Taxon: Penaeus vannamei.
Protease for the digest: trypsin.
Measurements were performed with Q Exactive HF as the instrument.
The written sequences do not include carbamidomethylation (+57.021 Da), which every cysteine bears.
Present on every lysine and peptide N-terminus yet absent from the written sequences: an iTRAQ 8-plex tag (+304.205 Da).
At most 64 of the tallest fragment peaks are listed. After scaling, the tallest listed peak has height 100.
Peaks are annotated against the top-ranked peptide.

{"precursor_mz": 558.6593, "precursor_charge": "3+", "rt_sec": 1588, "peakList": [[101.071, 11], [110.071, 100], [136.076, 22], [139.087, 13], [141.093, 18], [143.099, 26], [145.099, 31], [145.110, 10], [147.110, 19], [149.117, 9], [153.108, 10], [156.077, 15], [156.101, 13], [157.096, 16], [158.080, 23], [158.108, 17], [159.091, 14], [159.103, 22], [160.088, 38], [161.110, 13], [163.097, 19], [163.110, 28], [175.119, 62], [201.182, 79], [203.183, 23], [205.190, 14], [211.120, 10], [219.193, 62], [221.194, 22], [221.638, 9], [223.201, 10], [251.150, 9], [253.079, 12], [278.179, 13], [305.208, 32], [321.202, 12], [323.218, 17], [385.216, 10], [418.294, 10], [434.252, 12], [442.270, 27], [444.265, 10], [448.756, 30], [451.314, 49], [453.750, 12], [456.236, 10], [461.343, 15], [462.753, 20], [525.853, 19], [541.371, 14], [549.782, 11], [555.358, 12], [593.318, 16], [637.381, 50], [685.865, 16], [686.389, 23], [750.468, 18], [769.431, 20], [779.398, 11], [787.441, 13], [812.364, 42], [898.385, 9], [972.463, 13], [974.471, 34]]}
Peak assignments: y1 +K 451.31, y3 +GE 637.38, y4 +L 750.47, y5^2 +H 444.27, b1 +H 442.27, b1^2 221.64, b2 +L 555.36, b2^2 278.18, b3 +M 686.39, b4 +T 787.44, b5^2 +H 462.75, b4-H2O 769.43, b4-H2O^2 385.22, b5-H2O^2 453.75, Imm-H 110.07
Proposed sequence: HLMTHLGEK (99%)
PTMs: only the fixed ones; Chemical formula: C60[13C]14H124N20[15N]2O19S; Monoisotopic mass: 1672.9544 Da; Mass error: +1.0 ppm; Share of listed intensity explained: 28%; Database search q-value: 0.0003; Organism: Penaeus vannamei; Neutral mass: 1672.956 Da